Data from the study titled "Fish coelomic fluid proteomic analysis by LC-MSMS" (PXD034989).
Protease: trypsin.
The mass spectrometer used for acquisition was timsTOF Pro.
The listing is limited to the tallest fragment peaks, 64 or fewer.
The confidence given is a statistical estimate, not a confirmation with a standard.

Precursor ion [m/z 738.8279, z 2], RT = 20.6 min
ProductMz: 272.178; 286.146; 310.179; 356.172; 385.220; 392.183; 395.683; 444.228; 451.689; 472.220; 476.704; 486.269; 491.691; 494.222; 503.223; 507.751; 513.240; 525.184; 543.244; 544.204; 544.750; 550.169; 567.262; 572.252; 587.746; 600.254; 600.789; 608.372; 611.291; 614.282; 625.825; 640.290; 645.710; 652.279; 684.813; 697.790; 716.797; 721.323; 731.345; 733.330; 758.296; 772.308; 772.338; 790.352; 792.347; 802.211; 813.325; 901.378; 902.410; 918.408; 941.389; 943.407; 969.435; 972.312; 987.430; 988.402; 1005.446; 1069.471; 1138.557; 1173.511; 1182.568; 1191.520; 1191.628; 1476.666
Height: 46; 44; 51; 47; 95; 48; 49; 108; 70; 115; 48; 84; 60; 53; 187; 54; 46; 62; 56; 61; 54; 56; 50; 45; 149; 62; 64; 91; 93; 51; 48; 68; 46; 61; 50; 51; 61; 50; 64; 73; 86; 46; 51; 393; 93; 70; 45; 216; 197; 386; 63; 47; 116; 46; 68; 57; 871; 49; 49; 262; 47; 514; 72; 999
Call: DGIWSQGSC(+57.02)THTK - secure, 99%
PTMs: carbamidomethylation on C9
Formula: C61H93N19O22S
Precursor error: -3.4 ppm
Intensity explained: 50%
Bonds covered: 7 of 12
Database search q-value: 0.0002
Source protein: Si:ch211-215k15.4 (LOC116036024, A0A8C9Z166)
Position in protein: 198-210
Measured neutral mass: 1475.641 Da
Order taken from the database: D1-I3, S8-C9, H11-K13
Peak assignments:
- 1005.446: y9
- 1191.520: y10
- 790.352: y7
- 918.408: y8
- 1173.511: y10-H2O
- 901.378: y8-NH3
- 503.223: y9²⁺
- 587.746: y10-NH3²⁺
- 472.220: b4
- 444.228: a4
- 385.220: y3
- 486.269: y4
- 733.330: y6
- 987.430: y9-H2O
- 988.402: y9-NH3
- 494.222: y9-H2O²⁺
- 772.338: y7-H2O
- 395.683: y7²⁺